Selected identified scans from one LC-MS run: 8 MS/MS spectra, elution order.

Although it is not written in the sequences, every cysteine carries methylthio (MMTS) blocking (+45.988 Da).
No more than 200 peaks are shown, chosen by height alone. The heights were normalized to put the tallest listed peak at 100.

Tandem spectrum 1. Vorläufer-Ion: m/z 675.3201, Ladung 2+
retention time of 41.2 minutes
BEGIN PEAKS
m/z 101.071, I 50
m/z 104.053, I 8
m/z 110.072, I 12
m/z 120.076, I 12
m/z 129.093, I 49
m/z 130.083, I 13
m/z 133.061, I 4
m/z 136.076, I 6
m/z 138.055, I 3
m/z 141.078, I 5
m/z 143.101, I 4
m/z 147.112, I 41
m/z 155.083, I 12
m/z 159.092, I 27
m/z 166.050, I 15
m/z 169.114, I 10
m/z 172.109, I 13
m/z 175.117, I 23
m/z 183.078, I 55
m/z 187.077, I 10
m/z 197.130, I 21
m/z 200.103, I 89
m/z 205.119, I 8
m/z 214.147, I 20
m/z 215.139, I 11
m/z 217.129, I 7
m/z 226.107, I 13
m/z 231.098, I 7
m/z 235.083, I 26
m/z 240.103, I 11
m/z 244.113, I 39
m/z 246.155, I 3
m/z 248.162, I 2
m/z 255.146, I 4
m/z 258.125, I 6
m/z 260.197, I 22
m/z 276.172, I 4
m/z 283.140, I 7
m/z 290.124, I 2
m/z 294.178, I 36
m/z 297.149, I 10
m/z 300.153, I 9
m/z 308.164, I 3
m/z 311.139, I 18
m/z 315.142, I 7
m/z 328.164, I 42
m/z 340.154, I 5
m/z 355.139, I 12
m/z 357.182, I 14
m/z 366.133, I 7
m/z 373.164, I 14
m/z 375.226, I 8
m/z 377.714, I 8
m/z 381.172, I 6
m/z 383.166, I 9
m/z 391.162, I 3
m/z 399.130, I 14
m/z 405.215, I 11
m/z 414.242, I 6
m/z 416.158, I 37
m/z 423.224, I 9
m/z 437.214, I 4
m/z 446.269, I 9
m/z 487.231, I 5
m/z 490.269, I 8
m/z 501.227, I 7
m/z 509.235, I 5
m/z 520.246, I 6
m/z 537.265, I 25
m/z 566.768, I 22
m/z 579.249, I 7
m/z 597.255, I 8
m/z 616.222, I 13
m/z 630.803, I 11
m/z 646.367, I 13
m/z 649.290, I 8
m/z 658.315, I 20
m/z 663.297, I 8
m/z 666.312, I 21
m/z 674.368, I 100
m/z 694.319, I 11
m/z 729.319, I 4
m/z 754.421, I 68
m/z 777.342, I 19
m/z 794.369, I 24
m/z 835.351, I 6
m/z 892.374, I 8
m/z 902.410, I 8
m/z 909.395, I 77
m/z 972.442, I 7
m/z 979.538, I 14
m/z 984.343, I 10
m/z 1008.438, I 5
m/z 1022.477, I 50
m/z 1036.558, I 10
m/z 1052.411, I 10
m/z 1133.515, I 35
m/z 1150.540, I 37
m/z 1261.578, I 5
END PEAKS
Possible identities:
1) AQQIDQENEFK | near certain, 99%
Theoretical neutral mass: 1348.6259 Da; Precursor error: -0.2 ppm; Source protein: Isovaleryl-CoA dehydrogenase, mitochondrial (IVD, A0A8V0ZTF7); Protein positions: 64-74; Organism: Gallus gallus
Explained peaks: 147.112 [y1+]; 294.178 [y2+]; 423.224 [y3+]; 537.265 [y4+]; 666.312 [y5+]; 794.369 [y6+]; 909.395 [y7+]; 1022.477 [y8+]; 1150.540 [y9+]; 200.103 [b2+]; 328.164 [b3+]; 276.172 [y2-H2O+]; 405.215 [y3-H2O+]; 520.246 [y4-NH3+]; 649.290 [y5-NH3+]; 777.342 [y6-NH3+]; 892.374 [y7-NH3+]; 1133.515 [y9-NH3+]; 566.768 [y9-H2O++]; 1261.578 [y10-NH3+]; 630.803 [y10-H2O++]; 183.078 [b2-NH3+]; 311.139 [b3-NH3+]; 172.109 [a2+]; 391.162 [internal NEF]; 101.071 [imm(Q)]
Probably co-isolated: AGGEGPGAPGLNPTR/2 at m/z 675.84, with 175.117 [y1+]; 694.319 [b9+]; 754.421 [y7+]; 979.538 [y10+]; 1036.558 [y11+]

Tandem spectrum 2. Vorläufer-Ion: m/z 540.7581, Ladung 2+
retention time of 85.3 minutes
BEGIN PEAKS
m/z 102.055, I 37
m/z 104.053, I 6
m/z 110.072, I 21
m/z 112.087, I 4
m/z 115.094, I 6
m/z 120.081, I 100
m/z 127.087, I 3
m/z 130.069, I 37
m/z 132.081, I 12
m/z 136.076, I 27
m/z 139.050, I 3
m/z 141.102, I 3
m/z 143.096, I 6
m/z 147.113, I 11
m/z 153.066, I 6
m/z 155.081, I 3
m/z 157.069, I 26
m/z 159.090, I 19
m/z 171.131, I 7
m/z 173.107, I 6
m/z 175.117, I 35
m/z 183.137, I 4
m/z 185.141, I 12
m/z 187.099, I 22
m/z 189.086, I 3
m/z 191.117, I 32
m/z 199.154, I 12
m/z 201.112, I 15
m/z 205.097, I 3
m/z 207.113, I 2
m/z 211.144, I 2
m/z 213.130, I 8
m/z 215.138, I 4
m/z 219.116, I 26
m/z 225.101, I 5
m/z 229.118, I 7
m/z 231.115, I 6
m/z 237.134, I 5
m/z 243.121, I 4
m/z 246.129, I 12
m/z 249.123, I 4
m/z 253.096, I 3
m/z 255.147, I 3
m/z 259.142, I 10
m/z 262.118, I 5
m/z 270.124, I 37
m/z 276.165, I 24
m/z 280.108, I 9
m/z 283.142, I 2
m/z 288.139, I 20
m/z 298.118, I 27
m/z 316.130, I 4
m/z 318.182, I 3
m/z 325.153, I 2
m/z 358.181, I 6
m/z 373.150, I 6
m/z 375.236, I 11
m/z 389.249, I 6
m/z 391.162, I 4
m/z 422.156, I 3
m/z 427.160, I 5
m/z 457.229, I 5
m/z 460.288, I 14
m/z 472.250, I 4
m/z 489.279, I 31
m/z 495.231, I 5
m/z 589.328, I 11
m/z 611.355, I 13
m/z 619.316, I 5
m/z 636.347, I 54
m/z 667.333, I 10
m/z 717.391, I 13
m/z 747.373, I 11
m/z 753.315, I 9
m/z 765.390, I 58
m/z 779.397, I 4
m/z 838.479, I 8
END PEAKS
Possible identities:
1) EWEFNVTR | near certain, 99%
Theoretical neutral mass: 1079.5036 Da; Precursor error: -1.8 ppm; Source protein: Isoleucine--tRNA ligase, cytoplasmic (IARS, A0A8V1AAK5); Protein positions: 146-153; Organism: Gallus gallus
Explained peaks: 175.117 [y1+]; 276.165 [y2+]; 375.236 [y3+]; 489.279 [y4+]; 636.347 [y5+]; 765.390 [y6+]; 316.130 [b2+]; 259.142 [y2-NH3+]; 472.250 [y4-NH3+]; 619.316 [y5-NH3+]; 747.373 [y6-H2O+]; 298.118 [b2-H2O+]; 427.160 [b3-H2O+]; 102.055 [a1+]; 262.118 [internal FN]; 373.150 [internal EFN-H2O]; 391.162 [internal EFN]; 112.087 [imm(R-NH3)]; 120.081 [imm(F)]; 159.090 [imm(W)]
Probably co-isolated: AASHQEEFGAEALTR/3 at m/z 539.59, with 389.249 [y3+]; 460.288 [y4+]; 495.231 [b5+]; 589.328 [y5+]; 717.391 [y7+]; 753.315 [b7+]

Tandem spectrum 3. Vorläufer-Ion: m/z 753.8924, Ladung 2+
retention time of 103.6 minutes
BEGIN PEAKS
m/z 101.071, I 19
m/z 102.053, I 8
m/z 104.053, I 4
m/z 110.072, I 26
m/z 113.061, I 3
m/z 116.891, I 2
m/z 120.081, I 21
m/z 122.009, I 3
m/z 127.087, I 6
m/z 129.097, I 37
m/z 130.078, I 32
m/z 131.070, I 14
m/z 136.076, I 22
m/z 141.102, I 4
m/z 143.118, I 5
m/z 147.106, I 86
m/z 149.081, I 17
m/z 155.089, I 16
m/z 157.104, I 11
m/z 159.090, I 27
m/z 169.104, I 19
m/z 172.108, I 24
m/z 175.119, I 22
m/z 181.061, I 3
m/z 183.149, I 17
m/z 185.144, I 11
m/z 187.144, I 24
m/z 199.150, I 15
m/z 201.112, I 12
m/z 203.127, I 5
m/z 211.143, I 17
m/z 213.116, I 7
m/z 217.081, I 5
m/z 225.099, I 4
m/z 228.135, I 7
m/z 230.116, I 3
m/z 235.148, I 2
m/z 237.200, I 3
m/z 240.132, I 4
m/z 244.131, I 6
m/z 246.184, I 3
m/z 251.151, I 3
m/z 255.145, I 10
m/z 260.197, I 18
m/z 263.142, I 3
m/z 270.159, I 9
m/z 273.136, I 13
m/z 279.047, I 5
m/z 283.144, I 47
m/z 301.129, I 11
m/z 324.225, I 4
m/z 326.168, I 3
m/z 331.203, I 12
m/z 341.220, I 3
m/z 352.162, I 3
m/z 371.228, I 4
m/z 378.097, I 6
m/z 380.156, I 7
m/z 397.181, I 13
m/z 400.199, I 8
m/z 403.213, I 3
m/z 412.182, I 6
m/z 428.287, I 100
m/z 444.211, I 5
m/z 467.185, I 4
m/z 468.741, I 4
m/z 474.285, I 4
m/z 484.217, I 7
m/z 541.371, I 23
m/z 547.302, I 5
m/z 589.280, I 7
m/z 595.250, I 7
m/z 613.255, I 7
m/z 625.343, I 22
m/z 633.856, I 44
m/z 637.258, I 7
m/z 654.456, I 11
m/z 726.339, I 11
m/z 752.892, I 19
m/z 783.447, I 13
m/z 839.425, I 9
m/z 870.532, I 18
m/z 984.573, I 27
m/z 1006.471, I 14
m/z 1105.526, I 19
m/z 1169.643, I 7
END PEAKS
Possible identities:
1) [Gln->pyro-Glu]-QEPGQNSEILPALK | near certain, 99%
Theoretical neutral mass: 1505.7726 Da; Precursor error: -1.5 ppm; Source protein: Glutathione peroxidase (GPX3, A0A8V0YPP2); Protein positions: 108-121; Organism: Gallus gallus
Explained peaks: 260.197 [y2+]; 428.287 [y4+]; 541.371 [y5+]; 654.456 [y6+]; 870.532 [y8+]; 984.573 [y9+]; 633.856 [y12++]; 637.258 [b6+]; 625.343 [y12-NH3++]; 397.181 [internal PGQN]; 412.182 [internal EPGQ]; 444.211 [internal NSEI]; 484.217 [internal PGQNS]; 613.255 [internal PGQNSE]; 101.071 [imm(Q)]

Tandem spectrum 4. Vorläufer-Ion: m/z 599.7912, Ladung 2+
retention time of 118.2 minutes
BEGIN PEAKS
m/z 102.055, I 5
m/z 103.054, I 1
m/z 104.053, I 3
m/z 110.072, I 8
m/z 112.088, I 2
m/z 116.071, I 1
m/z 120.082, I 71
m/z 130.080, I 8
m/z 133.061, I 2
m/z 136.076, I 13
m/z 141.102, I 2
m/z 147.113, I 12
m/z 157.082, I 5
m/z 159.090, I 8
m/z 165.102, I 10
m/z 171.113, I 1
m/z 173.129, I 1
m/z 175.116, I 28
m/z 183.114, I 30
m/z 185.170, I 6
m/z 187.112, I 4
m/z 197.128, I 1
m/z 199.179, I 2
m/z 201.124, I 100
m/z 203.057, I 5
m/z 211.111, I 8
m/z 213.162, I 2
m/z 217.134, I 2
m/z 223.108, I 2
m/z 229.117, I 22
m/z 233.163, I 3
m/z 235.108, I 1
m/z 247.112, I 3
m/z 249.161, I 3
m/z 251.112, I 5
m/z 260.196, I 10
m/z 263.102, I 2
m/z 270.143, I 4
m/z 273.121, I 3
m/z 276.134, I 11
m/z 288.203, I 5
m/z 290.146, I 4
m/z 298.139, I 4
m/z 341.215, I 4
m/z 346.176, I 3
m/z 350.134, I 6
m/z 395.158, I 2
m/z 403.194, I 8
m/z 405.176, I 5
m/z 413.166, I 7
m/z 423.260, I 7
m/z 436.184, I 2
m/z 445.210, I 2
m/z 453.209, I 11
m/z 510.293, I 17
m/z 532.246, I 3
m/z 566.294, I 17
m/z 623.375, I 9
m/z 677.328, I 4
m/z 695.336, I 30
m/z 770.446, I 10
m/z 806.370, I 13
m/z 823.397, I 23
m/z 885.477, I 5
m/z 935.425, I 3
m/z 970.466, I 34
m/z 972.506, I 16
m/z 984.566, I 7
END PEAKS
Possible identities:
1) DIFQEIYDR | near certain, 99%
Theoretical neutral mass: 1197.5666 Da; Precursor error: +1.0 ppm; Source protein: Isocitrate dehydrogenase [NADP] (IDH1, A0A8V0ZPK4); Protein positions: 254-262; Organism: Gallus gallus
Explained peaks: 175.116 [y1+]; 290.146 [y2+]; 453.209 [y3+]; 566.294 [y4+]; 695.336 [y5+]; 823.397 [y6+]; 970.466 [y7+]; 229.117 [b2+]; 273.121 [y2-NH3+]; 436.184 [y3-NH3+]; 677.328 [y5-H2O+]; 806.370 [y6-NH3+]; 403.194 [y6-H2O++]; 211.111 [b2-H2O+]; 201.124 [a2+]; 276.134 [internal FQ]; 405.176 [internal FQE]; 102.055 [imm(E)]; 112.088 [imm(R-NH3)]; 120.082 [imm(F)]; 136.076 [imm(Y)]

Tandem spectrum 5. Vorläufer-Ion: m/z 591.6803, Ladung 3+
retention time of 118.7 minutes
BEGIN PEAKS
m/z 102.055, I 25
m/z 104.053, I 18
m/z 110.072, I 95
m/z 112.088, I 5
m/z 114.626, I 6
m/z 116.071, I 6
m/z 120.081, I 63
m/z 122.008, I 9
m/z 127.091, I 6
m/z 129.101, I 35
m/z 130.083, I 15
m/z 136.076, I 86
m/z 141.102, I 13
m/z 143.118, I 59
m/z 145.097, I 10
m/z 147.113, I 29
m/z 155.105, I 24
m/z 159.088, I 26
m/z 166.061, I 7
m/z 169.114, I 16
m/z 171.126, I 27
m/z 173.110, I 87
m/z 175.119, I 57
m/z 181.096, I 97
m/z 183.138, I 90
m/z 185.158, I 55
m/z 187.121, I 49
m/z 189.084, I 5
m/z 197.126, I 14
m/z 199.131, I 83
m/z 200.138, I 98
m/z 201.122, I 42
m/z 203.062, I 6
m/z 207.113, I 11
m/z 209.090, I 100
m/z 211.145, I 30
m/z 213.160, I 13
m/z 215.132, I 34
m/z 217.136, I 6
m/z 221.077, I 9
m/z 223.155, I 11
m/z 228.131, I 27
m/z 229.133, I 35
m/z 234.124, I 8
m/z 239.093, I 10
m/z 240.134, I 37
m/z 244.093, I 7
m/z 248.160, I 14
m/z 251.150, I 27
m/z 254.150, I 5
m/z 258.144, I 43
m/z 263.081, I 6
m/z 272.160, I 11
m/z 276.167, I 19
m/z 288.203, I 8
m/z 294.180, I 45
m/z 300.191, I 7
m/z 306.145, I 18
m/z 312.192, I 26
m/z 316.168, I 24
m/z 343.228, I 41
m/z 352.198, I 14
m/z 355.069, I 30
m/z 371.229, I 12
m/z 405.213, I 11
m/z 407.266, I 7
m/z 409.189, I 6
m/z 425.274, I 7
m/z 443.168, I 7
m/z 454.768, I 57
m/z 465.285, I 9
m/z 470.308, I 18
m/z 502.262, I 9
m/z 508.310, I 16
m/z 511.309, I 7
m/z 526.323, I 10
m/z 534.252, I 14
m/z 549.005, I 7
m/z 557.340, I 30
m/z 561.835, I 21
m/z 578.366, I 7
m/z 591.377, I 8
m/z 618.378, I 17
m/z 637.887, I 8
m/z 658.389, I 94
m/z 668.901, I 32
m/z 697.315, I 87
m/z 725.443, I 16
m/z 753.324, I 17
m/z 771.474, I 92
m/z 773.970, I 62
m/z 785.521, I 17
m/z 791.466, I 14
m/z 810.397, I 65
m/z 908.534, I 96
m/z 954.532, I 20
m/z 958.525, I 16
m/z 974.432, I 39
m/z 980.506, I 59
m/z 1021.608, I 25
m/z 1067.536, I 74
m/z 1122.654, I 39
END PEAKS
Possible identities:
1) EPPLTLTIHLTSPVVR | near certain, 99%
Theoretical neutral mass: 1772.0196 Da; Precursor error: -0.3 ppm; Source protein: Interleukin enhancer binding factor 3-like protein (ILF3, I3VQH4); Protein positions: 162-177; Organism: Gallus gallus
Explained peaks: 175.119 [y1+]; 470.308 [y4+]; 557.340 [y5+]; 658.389 [y6+]; 771.474 [y7+]; 908.534 [y8+]; 454.768 [y8++]; 1021.608 [y9+]; 511.309 [y9++]; 1122.654 [y10+]; 561.835 [y10++]; 618.378 [y11++]; 668.901 [y12++]; 725.443 [y13++]; 773.970 [y14++]; 209.090 [b2-H2O+]; 306.145 [b3-H2O+]; 102.055 [a1+]; 294.180 [internal PLT-H2O]; 312.192 [internal PLT]; 352.198 [internal TIH]; 425.274 [internal PLTL]; 465.285 [internal LTIH]; 526.323 [internal PLTLT]; 110.072 [imm(H)]; 112.088 [imm(R-NH3)]
Probably co-isolated: ISGLIYEETR/2 at m/z 590.81, with 201.122 [b2+]; 258.144 [b3+]; 276.167 [y2+]; 371.229 [b4+]; 405.213 [y3+]; 534.252 [y4+]; 697.315 [y5+]; 810.397 [y6+]; 980.506 [y8+]; 1067.536 [y9+]

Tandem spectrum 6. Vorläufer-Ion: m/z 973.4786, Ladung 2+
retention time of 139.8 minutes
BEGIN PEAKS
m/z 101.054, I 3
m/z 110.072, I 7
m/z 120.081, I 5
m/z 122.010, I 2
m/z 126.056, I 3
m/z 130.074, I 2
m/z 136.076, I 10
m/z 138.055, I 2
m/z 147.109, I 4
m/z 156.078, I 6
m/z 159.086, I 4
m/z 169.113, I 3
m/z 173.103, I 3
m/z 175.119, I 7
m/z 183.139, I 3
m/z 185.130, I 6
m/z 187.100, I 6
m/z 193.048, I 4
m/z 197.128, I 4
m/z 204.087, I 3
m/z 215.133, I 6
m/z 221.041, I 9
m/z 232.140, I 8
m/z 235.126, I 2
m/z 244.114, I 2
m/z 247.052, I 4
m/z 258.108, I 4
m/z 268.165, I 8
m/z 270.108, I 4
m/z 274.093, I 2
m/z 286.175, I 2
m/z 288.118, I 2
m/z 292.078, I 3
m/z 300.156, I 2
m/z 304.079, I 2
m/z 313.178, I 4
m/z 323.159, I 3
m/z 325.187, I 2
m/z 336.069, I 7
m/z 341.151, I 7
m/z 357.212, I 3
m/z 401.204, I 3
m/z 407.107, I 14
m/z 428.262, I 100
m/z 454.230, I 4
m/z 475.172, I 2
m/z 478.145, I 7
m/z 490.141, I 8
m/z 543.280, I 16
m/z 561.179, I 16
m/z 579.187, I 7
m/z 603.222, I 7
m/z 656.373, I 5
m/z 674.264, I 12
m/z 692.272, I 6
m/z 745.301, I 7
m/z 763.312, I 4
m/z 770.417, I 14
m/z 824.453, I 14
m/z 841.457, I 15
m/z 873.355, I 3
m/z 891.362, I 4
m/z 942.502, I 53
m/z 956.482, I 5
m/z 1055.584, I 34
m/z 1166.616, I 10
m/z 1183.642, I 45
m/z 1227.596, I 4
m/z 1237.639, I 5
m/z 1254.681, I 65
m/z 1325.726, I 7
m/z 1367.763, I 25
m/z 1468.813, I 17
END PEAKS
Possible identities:
1) ACADATLAQITANIDPVGR | near certain, 99%
Theoretical neutral mass: 1944.9397 Da; Precursor error: +1.5 ppm
Explained peaks: 175.119 [y1+]; 232.140 [y2+]; 428.262 [y4+]; 656.373 [y6+]; 770.417 [y7+]; 841.457 [y8+]; 942.502 [y9+]; 1055.584 [y10+]; 1183.642 [y11+]; 1254.681 [y12+]; 1367.763 [y13+]; 1468.813 [y14+]; 221.041 [b2+]; 292.078 [b3+]; 407.107 [b4+]; 478.145 [b5+]; 579.187 [b6+]; 692.272 [b7+]; 763.312 [b8+]; 891.362 [b9+]; 1166.616 [y11-NH3+]; 561.179 [b6-H2O+]; 674.264 [b7-H2O+]; 745.301 [b8-H2O+]; 873.355 [b9-H2O+]; 193.048 [a2+]; 185.130 [internal LA]; 197.128 [internal PV]; 258.108 [internal ADA]; 268.165 [internal ATL-H2O]; 270.108 [internal DAT-H2O]; 286.175 [internal ATL]; 288.118 [internal DAT]; 336.069 [internal CAD]; 357.212 [internal ATLA]; 401.204 [internal DATL]

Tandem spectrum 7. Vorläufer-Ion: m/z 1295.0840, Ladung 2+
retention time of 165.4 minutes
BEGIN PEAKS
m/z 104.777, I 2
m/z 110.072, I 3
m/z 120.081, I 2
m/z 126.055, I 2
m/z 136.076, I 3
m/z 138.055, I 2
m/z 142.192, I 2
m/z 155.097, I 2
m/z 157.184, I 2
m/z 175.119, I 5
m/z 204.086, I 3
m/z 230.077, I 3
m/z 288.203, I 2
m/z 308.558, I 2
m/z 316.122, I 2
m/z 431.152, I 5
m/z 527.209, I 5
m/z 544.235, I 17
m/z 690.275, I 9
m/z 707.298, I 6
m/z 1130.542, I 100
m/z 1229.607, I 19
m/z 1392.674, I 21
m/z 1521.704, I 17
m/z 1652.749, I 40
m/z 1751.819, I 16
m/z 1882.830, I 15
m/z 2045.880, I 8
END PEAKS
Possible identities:
1) DNSNLYMVMEYVPGGEMFSHLR | near certain, 99%
Theoretical neutral mass: 2588.1498 Da; Precursor error: +1.4 ppm; Source protein: cAMP-dependent protein kinase (PRKACB, R4GIN8); Protein positions: 160-181; Organism: Gallus gallus
Explained peaks: 175.119 [y1+]; 288.203 [y2+]; 1130.542 [y10+]; 1229.607 [y11+]; 1392.674 [y12+]; 1521.704 [y13+]; 1652.749 [y14+]; 1751.819 [y15+]; 230.077 [b2+]; 431.152 [b4+]; 544.235 [b5+]; 707.298 [b6+]; 527.209 [b5-NH3+]; 690.275 [b6-NH3+]; 316.122 [internal NSN]; 110.072 [imm(H)]; 120.081 [imm(F)]; 136.076 [imm(Y)]

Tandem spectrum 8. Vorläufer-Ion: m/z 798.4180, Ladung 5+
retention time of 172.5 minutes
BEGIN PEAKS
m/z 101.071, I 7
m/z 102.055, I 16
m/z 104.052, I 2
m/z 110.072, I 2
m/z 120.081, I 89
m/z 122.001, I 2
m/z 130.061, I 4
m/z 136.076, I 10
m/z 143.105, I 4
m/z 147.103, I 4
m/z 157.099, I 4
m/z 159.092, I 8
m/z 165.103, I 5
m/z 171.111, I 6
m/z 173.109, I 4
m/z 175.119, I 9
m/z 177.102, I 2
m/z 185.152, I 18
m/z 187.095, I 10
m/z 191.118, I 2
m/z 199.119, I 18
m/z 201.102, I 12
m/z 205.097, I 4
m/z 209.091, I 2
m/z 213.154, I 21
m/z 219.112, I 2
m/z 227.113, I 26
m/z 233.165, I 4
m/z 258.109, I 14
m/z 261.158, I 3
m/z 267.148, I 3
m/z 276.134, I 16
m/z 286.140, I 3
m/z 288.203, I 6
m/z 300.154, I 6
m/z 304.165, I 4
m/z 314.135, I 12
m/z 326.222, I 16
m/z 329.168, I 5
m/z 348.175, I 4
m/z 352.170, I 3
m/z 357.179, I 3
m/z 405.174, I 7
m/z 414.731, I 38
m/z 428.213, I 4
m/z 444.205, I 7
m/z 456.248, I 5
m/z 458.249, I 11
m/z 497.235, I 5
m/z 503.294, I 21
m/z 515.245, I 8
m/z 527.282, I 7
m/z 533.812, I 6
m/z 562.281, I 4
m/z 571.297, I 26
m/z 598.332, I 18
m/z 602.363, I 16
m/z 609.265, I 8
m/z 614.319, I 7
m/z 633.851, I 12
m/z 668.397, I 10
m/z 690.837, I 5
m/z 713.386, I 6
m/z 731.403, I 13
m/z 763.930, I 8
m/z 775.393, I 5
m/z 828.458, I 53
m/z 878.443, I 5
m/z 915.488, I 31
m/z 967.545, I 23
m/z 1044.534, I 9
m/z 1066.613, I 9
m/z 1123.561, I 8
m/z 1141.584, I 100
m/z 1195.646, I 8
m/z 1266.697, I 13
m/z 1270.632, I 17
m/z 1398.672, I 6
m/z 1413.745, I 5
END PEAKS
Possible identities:
1) LVLLNDIADVEAFISGAEVAVVGFFQEPESPEVSQLR | very likely, 90%
Theoretical neutral mass: 3987.0517 Da; Precursor error: +0.5 ppm; Source protein: Endoplasmic reticulum protein 27 (LOC107048995, A0A8V0YG28); Protein positions: 49-85; Organism: Gallus gallus
Explained peaks: 175.119 [y1+]; 288.203 [y2+]; 503.294 [y4+]; 602.363 [y5+]; 731.403 [y6+]; 828.458 [y7+]; 414.731 [y7++]; 915.488 [y8+]; 458.249 [y8++]; 1044.534 [y9+]; 1141.584 [y10+]; 571.297 [y10++]; 1270.632 [y11+]; 1398.672 [y12+]; 668.397 [b6+]; 967.545 [b9+]; 1066.613 [b10+]; 1195.646 [b11+]; 1266.697 [b12+]; 713.386 [y6-H2O+]; 1123.561 [y10-H2O+]; 690.837 [y12-H2O++]; 171.111 [internal VA]; 177.102 [internal GF-CO]; 191.118 [internal AF-CO]; 205.097 [internal GF]; 219.112 [internal AF]; 233.165 [internal FI-CO]; 258.109 [internal QE]; 261.158 [internal FI]; 276.134 [internal FQ]; 286.140 [internal ADV]; 300.154 [internal DIA]; 304.165 [internal VGF]; 314.135 [internal PES]; 357.179 [internal GAEV]; 405.174 [internal FQE]; 444.205 [internal EVSQ]; 456.248 [internal LLND]; 101.071 [imm(Q)]; 102.055 [imm(E)]; 120.081 [imm(F)]

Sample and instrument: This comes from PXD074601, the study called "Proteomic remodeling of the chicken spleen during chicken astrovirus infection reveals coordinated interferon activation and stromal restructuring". Species of origin: Gallus gallus. Conditions of this sample: strain: specific-pathogen-free White Leghorn; material: spleen; time: 4 days post-infection. Protein digestion was performed with trypsin. Spectra from Q Exactive.